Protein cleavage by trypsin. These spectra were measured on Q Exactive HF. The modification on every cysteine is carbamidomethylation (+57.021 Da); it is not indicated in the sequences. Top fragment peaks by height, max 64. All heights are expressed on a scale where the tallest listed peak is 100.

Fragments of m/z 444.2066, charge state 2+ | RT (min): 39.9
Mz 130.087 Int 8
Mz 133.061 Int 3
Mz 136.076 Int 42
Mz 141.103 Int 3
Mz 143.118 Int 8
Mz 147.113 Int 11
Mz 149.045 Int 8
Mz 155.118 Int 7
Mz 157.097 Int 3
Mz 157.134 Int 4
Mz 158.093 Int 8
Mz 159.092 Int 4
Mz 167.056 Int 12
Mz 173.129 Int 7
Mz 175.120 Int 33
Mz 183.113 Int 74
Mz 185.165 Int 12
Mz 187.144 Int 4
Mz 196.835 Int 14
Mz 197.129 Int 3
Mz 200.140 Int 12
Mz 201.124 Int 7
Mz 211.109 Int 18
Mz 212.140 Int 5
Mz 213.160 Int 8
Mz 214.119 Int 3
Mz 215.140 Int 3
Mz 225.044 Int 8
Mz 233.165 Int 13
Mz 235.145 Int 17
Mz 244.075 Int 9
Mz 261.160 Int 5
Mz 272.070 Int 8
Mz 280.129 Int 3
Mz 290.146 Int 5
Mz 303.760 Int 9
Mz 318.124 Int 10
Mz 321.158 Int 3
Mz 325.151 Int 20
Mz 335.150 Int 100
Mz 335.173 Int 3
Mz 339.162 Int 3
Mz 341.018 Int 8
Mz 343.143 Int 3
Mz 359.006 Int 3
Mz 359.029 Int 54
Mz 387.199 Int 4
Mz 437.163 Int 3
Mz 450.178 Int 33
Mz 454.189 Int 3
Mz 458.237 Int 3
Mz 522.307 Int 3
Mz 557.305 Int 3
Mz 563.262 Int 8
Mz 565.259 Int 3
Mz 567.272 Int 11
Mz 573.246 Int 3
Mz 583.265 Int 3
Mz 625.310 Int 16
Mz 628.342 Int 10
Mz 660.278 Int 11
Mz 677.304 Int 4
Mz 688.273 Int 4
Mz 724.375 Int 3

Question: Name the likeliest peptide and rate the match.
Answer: [-17.0265]-QVNLDCR
Posterior probability: 99%

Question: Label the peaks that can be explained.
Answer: 158.093: y1-NH3, 175.120: y1, 183.113: a2, 211.109: b2, 214.119: VN internal, 318.124: y2-NH3, 325.151: b3, 335.150: y2, 450.178: y3, 563.262: y4, 660.278: y5-NH3, 677.304: y5

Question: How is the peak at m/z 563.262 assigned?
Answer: The peak at m/z 563.262 is the ion y4, which here means the last 4 residues (LDCR), charge 1+.

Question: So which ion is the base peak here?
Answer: m/z 335.150 = y2; the last 2 residues (CR), charge 1+.

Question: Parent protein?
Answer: Resistin (RETN, F6W1S0), residues 150 to 156.

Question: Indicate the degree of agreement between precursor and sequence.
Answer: Against the calculated m/z of 444.2056, the error is +2.2 ppm.